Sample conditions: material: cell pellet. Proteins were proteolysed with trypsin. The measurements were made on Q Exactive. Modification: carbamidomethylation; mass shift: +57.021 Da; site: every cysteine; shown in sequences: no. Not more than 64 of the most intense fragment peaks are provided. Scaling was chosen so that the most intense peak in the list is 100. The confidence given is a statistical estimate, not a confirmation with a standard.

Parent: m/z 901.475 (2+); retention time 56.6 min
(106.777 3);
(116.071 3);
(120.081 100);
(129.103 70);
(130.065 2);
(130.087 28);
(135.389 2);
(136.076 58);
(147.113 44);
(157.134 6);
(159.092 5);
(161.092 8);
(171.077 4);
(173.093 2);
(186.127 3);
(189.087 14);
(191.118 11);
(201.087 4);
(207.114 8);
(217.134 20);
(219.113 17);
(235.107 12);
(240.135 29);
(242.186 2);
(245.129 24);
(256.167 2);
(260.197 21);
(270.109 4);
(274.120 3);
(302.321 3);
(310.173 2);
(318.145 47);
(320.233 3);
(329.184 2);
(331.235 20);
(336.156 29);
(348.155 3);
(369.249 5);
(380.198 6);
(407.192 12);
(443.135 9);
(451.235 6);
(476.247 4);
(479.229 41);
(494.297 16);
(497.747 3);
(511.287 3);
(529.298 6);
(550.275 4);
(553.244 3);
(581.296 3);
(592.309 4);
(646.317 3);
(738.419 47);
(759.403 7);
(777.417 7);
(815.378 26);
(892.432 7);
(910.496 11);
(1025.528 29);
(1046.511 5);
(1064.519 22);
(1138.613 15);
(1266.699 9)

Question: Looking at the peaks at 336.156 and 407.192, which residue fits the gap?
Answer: The match is alanine (A): gap 71.036, residue mass 71.037.

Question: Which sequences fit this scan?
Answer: TSFAEKLDTAPFYAIK
Chance of being right: 0.99

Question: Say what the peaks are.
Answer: Imm-F at 120.081; y1-H2O at 129.103; y1-NH3 at 130.087; Imm-Y at 136.076; y1 at 147.113; a2 at 161.092; b2-H2O at 171.077; int TA at 173.093; b2 at 189.087; int FA-CO at 191.118; int AE at 201.087; int SF-CO at 207.114; int PF-CO at 217.134; int FA at 219.113; int SF at 235.107; y2-H2O at 242.186; int PF at 245.129; y2 at 260.197; b3-H2O at 318.145; int AEK at 329.184; y3 at 331.235; b3 at 336.156; int FAE at 348.155; b4 at 407.192; int FAEK at 476.247; int APFY at 479.229; y4 at 494.297; b11^2+ at 581.296; int PFYAI at 592.309; b6-H2O at 646.317; y6 at 738.419; b7-H2O at 759.403; b7 at 777.417; b8 at 892.432; y8 at 910.496; y9 at 1025.528; b10-H2O at 1046.511; b10 at 1064.519; y10 at 1138.613; y11 at 1266.699

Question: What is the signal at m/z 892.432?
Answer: What appears at m/z 892.432 is b8, namely the first 8 residues (TSFAEKLD), charge 1+.

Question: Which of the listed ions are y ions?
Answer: y1, y2, y3, y4, y6, y8, y9, y10 and y11.

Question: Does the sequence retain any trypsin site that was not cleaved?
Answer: 1, after K6.

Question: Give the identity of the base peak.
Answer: m/z 120.081 is due to Imm-F, that is, the immonium ion of phenylalanine.